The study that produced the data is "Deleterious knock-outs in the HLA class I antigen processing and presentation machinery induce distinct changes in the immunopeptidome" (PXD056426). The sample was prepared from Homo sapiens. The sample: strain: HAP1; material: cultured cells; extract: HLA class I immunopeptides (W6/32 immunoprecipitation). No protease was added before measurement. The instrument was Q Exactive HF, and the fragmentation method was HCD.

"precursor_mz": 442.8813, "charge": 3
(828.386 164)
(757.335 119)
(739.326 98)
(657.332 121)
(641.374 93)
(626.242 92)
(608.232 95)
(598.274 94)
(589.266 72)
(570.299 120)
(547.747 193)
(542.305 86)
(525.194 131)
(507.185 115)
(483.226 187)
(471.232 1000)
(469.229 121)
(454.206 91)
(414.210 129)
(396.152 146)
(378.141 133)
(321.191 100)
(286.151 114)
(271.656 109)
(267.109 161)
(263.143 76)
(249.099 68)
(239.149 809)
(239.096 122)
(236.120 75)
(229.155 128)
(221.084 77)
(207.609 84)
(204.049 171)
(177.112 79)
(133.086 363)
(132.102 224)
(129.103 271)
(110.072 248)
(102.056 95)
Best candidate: REQGVEEHETL (99%)
Mods: none; Formula: C54H87N17O22; Monoisotopic mass: 1325.6212 Da; Error: +0.7 ppm; Matched intensity: 57%; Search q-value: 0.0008; Protein: Talin-1 (TLN1, Q9Y490)
Identified fragments: 132.102 y1 | 757.335 y6 | 286.151 b2 | 414.210 b3 | 207.609 b3(2+) | 471.232 b4 | 236.120 b4(2+) | 570.299 b5 | 828.386 b7 | 483.226 b8(2+) | 547.747 b9(2+) | 598.274 b10(2+) | 739.326 y6-H2O | 454.206 b4-NH3 | 589.266 b10-H2O(2+) | 542.305 a5 | 249.099 internal EH-H2O | 267.109 internal EH | 378.141 internal EEH-H2O | 396.152 internal EEH | 525.194 internal EEHE | 102.056 imm(E) | 110.072 imm(H)